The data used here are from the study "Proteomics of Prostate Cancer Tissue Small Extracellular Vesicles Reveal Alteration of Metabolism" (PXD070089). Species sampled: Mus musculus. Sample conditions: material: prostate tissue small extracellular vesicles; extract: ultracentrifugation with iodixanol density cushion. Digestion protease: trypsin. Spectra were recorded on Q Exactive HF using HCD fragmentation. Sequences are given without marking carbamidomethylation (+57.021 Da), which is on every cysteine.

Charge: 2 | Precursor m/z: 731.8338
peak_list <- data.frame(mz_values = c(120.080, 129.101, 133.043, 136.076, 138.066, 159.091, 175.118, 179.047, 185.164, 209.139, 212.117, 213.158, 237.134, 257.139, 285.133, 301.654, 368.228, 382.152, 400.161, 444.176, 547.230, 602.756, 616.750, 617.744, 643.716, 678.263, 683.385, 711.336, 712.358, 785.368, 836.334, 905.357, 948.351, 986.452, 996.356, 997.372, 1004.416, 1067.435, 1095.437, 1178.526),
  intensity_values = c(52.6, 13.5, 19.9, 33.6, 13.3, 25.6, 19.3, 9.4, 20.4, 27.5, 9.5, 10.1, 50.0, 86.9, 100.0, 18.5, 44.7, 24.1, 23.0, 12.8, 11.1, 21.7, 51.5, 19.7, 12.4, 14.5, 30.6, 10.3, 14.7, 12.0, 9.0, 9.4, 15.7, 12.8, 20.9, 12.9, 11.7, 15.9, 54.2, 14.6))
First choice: HFDFMGTCVHVL, very strong
Formula: C66H95N17O17S2
Monoisotopic mass: 1461.6533 Da
Matched intensity: 64%
From protein: Mucin-2 (Fcgbpl1, E9PVG8)
Measured neutral mass: 1461.653 Da
Interpreted peaks: 368.228 (y3) | 1178.526 (y10) | 285.133 (b2) | 400.161 (b3) | 547.230 (b4) | 678.263 (b5) | 836.334 (b7) | 996.356 (b8) | 1095.437 (b9) | 616.750 (b10^2) | 213.158 (y2-H2O) | 382.152 (b3-H2O) | 257.139 (a2) | 1067.435 (a9) | 209.139 (internal VH-CO) | 237.134 (internal VH) | 120.080 (imm. F) | 133.043 (imm. C(cam))